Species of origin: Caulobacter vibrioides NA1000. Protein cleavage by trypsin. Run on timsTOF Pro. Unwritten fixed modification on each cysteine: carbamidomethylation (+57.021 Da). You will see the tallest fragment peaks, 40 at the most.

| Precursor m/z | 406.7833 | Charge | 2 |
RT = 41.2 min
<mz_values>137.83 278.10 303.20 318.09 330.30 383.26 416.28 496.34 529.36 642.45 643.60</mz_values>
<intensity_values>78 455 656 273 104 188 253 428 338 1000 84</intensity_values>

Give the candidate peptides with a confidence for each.
GLLIIGVK
Match confidence: 0.99

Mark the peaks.
y6 at 642.45; y3 at 303.20; y5 at 529.36; y4 at 416.28; int(IIGV) at 383.26